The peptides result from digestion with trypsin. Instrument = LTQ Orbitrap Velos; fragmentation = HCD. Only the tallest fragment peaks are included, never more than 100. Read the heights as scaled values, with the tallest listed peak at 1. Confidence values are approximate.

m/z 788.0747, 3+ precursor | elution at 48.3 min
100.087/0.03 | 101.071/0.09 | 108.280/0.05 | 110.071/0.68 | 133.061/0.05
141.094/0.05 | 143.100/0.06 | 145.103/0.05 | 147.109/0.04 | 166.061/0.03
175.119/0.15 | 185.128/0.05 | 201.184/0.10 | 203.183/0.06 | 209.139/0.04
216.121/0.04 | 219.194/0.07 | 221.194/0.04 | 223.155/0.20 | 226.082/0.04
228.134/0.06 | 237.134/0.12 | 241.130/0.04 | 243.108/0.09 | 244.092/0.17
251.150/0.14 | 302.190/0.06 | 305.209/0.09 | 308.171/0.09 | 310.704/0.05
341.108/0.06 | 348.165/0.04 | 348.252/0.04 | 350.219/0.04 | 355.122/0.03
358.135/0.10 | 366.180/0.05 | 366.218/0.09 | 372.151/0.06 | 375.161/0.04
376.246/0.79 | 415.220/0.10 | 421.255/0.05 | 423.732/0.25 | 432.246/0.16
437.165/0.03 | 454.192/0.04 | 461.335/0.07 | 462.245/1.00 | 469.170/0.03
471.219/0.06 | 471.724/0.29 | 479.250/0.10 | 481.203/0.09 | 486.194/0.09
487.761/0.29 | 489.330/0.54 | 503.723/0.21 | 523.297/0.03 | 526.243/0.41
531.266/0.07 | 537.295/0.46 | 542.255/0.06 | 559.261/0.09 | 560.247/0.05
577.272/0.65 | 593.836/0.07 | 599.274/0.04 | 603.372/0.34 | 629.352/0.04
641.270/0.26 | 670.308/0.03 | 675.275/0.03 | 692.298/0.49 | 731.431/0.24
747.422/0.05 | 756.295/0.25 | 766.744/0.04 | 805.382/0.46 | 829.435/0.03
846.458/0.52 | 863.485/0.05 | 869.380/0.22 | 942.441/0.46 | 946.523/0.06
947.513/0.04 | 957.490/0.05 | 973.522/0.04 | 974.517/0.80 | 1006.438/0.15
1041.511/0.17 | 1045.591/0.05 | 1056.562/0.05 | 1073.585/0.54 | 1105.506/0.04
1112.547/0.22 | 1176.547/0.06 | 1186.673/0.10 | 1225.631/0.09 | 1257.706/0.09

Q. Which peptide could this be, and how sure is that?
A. [iTRAQ8plex]-ALNQDQVIAVHIDN[Deamidated]GFM[Oxidation]R 0.99

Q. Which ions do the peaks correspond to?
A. imm. Q at 101.07, imm. H at 110.07, y1+ at 175.12, internal-IA at 185.13, internal-VH-CO at 209.14, internal-HI-CO at 223.16, internal-LN at 228.13, internal-VH at 237.13, internal-NQ at 243.11, internal-QD at 244.09, internal-HI at 251.15, tag ion at 305.21, internal-AVH at 308.17, a1+ at 348.25, internal-VHI at 350.22, internal-NQD at 358.14, internal-HID at 366.18, internal-QDQ at 372.15, b1+ at 376.25, internal-IAVH at 421.26, a2+ at 461.34, y4-CH4SO+ at 462.25, internal-LNQD at 471.22, y8-CH4SO++ at 471.72, internal-HIDN[Deamidated] at 481.20, internal-NQDQ at 486.19, b2+ at 489.33, y8++ at 503.72, y4+ at 526.24, y5-CH4SO+ at 577.27, b3+ at 603.37, y5+ at 641.27, y6-CH4SO+ at 692.30, b4+ at 731.43, b11++ at 747.42, y6+ at 756.30, parent-CH4SO+++ at 766.74, y7-CH4SO+ at 805.38, b5-NH3+ at 829.44, b5+ at 846.46, y7+ at 869.38, y8-CH4SO+ at 942.44, a6+ at 946.52, a6+ isotope at 947.51, b6-NH3+ at 957.49, b6+ at 974.52, y8+ at 1006.44, y9-CH4SO+ at 1041.51, a7+ at 1045.59, b7-NH3+ at 1056.56, b7+ at 1073.59, y9+ at 1105.51, y10-CH4SO+ at 1112.55, y10+ at 1176.55, b8+ at 1186.67, y11-CH4SO+ at 1225.63, b9+ at 1257.71

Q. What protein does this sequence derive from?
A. GMP synthase [glutamine-hydrolyzing] (Gmps, Q4V7C6, Rattus norvegicus), residues 259 to 276.

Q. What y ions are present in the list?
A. y1, y4, y5, y6, y7, y8, y9 and y10.